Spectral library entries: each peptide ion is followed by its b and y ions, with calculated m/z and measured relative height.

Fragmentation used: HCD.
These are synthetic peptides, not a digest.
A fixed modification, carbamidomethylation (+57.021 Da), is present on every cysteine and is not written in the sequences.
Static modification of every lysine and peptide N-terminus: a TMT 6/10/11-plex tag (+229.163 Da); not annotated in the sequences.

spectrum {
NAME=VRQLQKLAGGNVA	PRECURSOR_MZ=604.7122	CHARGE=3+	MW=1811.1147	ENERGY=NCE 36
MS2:
Masse 189.123 Int. 9 [y2]
Masse 243.174 Int. 5 [b2(2+)]
Masse 307.203 Int. 4 [b3(2+)]
Masse 329.239 Int. 4 [b1]
Masse 363.745 Int. 4 [b4(2+)]
Masse 427.774 Int. 2 [b5(2+)]
Masse 606.403 Int. 9 [b6(2+)]
Masse 662.945 Int. 11 [b7(2+)]
Masse 698.464 Int. 11 [b8(2+)]
Masse 726.482 Int. 2 [b4]
Masse 726.974 Int. 7 [b9(2+)]
Masse 742.449 Int. 4 [y12(2+)]
Masse 755.485 Int. 11 [b10(2+)]
Masse 812.507 Int. 100 [b11(2+)]
Masse 854.541 Int. 2 [b5]
}

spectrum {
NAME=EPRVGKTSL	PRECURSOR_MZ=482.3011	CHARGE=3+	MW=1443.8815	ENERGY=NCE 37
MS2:
Masse 132.102 Int. 3 [y1]
Masse 219.134 Int. 6 [y2]
Masse 306.687 Int. 9 [b3(2+)]
Masse 356.221 Int. 1 [b4(2+)]
Masse 359.213 Int. 70 [b1]
Masse 456.266 Int. 2 [b2]
Masse 543.845 Int. 100 [y8(2+)]
Masse 677.440 Int. 2 [y4]
Masse 734.461 Int. 7 [y5]
Masse 833.529 Int. 4 [y6]
}

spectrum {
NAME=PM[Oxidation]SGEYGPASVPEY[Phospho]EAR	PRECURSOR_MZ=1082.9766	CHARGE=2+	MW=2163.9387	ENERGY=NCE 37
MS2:
Masse 175.119 Int. 70 [y1]
Masse 246.156 Int. 84 [y2]
Masse 327.223 Int. 4 [b1]
Masse 375.199 Int. 12 [y3]
Masse 474.258 Int. 11 [b2]
Masse 561.290 Int. 6 [b3]
Masse 618.228 Int. 33 [y4]
Masse 747.354 Int. 22 [b5]
Masse 844.324 Int. 100 [y6]
Masse 910.418 Int. 10 [b6]
Masse 943.392 Int. 20 [y7]
Masse 967.439 Int. 13 [b7]
Masse 1030.424 Int. 20 [y8]
Masse 1101.461 Int. 7 [y9]
Masse 1135.529 Int. 4 [b9]
Masse 1198.514 Int. 22 [y10]
Masse 1222.561 Int. 9 [b10]
Masse 1255.535 Int. 21 [y11]
Masse 1321.630 Int. 11 [b11]
Masse 1418.599 Int. 12 [y12]
Masse 1547.641 Int. 3 [y13]
Masse 1604.663 Int. 7 [y14]
Masse 1691.695 Int. 4 [y15]
}

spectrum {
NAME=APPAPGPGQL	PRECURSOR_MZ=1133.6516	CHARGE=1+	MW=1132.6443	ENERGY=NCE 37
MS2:
Masse 260.160 Int. 3 [y2]
Masse 301.207 Int. 51 [b1]
Masse 317.182 Int. 2 [y3]
Masse 398.260 Int. 22 [b2]
Masse 414.235 Int. 30 [y4]
Masse 471.256 Int. 12 [y5]
Masse 495.313 Int. 2 [b3]
Masse 566.350 Int. 19 [b4]
Masse 568.309 Int. 100 [y6]
Masse 639.346 Int. 9 [y7]
Masse 736.399 Int. 5 [y8]
Masse 833.452 Int. 35 [y9]
}

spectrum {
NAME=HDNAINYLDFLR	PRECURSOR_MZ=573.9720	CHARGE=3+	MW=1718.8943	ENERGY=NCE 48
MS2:
Masse 175.119 Int. 47 [y1]
Masse 184.118 Int. 20 [b1(2+)]
Masse 241.632 Int. 27 [b2(2+)]
Masse 288.203 Int. 9 [y2]
Masse 298.653 Int. 100 [b3(2+)]
Masse 334.172 Int. 25 [b4(2+)]
Masse 367.229 Int. 41 [b1]
Masse 435.271 Int. 49 [y3]
Masse 482.256 Int. 67 [b2]
Masse 550.298 Int. 18 [y4]
Masse 596.299 Int. 67 [b3]
Masse 663.382 Int. 14 [y5]
Masse 667.336 Int. 41 [b4]
Masse 780.420 Int. 3 [b5]
Masse 826.446 Int. 9 [y6]
Masse 894.463 Int. 3 [b6]
Masse 940.489 Int. 12 [y7]
}

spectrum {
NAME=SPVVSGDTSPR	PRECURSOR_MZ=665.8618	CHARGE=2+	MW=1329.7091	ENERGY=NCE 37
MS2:
Masse 175.119 Int. 97 [y1]
Masse 272.172 Int. 14 [y2]
Masse 317.202 Int. 66 [b1]
Masse 359.204 Int. 5 [y3]
Masse 460.251 Int. 100 [y4]
Masse 507.764 Int. 1 [y10(2+)]
Masse 513.323 Int. 18 [b3]
Masse 575.278 Int. 2 [y5]
Masse 612.392 Int. 20 [b4]
Masse 632.300 Int. 4 [y6]
Masse 699.424 Int. 6 [b5]
Masse 719.332 Int. 13 [y7]
Masse 756.445 Int. 3 [b6]
Masse 818.400 Int. 14 [y8]
Masse 871.472 Int. 53 [b7]
Masse 917.469 Int. 5 [y9]
Masse 972.520 Int. 9 [b8]
Masse 1014.521 Int. 66 [y10]
Masse 1059.552 Int. 11 [b9]
}

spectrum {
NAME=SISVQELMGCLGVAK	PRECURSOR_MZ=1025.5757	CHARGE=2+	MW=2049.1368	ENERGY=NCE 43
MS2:
Masse 317.202 Int. 94 [b1]
Masse 376.276 Int. 55 [y1]
Masse 430.286 Int. 52 [b2]
Masse 447.313 Int. 57 [y2]
Masse 517.318 Int. 100 [b3]
Masse 546.381 Int. 14 [y3]
Masse 603.403 Int. 31 [y4]
Masse 616.387 Int. 39 [b4]
Masse 716.487 Int. 18 [y5]
Masse 744.445 Int. 42 [b5]
Masse 873.488 Int. 56 [b6]
Masse 876.517 Int. 5 [y6]
Masse 933.539 Int. 15 [y7]
Masse 986.572 Int. 22 [b7]
Masse 1064.579 Int. 9 [y8]
Masse 1117.612 Int. 6 [b8]
Masse 1174.634 Int. 6 [b9]
Masse 1177.663 Int. 5 [y9]
Masse 1306.706 Int. 5 [y10]
Masse 1334.665 Int. 3 [b10]
}

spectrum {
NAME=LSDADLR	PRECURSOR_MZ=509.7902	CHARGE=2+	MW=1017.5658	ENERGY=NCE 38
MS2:
Masse 175.119 Int. 14 [y1]
Masse 288.203 Int. 100 [y2]
Masse 343.254 Int. 6 [b1]
Masse 430.286 Int. 2 [b2]
Masse 474.267 Int. 5 [y4]
Masse 545.313 Int. 12 [b3]
Masse 616.350 Int. 3 [b4]
Masse 676.326 Int. 1 [y6]
Masse 731.377 Int. 33 [b5]
Masse 844.461 Int. 1 [b6]
}

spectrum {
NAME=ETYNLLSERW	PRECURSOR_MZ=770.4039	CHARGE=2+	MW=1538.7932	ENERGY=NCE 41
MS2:
Masse 205.097 Int. 6 [y1]
Masse 359.213 Int. 36 [b1]
Masse 361.198 Int. 23 [y2]
Masse 460.260 Int. 31 [b2]
Masse 577.273 Int. 7 [y4]
Masse 623.324 Int. 31 [b3]
Masse 668.359 Int. 10 [b9(2+)]
Masse 690.357 Int. 6 [y5]
Masse 737.367 Int. 100 [b4]
Masse 803.441 Int. 6 [y6]
Masse 850.451 Int. 44 [b5]
Masse 917.484 Int. 7 [y7]
Masse 963.535 Int. 11 [b6]
Masse 1050.567 Int. 5 [b7]
Masse 1080.547 Int. 7 [y8]
Masse 1179.609 Int. 7 [b8]
Masse 1181.595 Int. 14 [y9]
}

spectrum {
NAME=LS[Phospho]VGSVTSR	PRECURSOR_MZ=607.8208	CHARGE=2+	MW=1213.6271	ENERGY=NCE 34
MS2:
Masse 175.119 Int. 100 [y1]
Masse 262.151 Int. 20 [y2]
Masse 343.254 Int. 88 [b1]
Masse 363.199 Int. 23 [y3]
Masse 462.267 Int. 13 [y4]
Masse 510.253 Int. 16 [b2]
Masse 549.299 Int. 18 [y5]
Masse 606.321 Int. 56 [y6]
Masse 609.321 Int. 3 [b3]
Masse 666.343 Int. 8 [b4]
Masse 705.389 Int. 60 [y7]
Masse 753.375 Int. 3 [b5]
Masse 872.387 Int. 2 [y8]
}

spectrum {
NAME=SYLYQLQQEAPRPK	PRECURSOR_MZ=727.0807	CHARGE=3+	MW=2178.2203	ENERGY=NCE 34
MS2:
Masse 317.202 Int. 47 [b1]
Masse 363.745 Int. 29 [y4(2+)]
Masse 376.276 Int. 53 [y1]
Masse 399.263 Int. 100 [y5(2+)]
Masse 473.328 Int. 65 [y2]
Masse 480.266 Int. 35 [b2]
Masse 527.814 Int. 12 [y7(2+)]
Masse 591.843 Int. 18 [y8(2+)]
Masse 593.350 Int. 65 [b3]
Masse 648.385 Int. 24 [y9(2+)]
Masse 712.415 Int. 29 [y10(2+)]
Masse 756.413 Int. 41 [b4]
Masse 793.946 Int. 47 [y11(2+)]
Masse 797.519 Int. 18 [y5]
Masse 850.488 Int. 24 [y12(2+)]
Masse 853.957 Int. 12 [b12(2+)]
Masse 884.472 Int. 53 [b5]
Masse 926.562 Int. 12 [y6]
Masse 932.020 Int. 24 [y13(2+)]
Masse 997.556 Int. 24 [b6]
Masse 1054.621 Int. 12 [y7]
Masse 1125.614 Int. 18 [b7]
Masse 1182.679 Int. 12 [y8]
Masse 1295.763 Int. 12 [y9]
Masse 1382.715 Int. 12 [b9]
}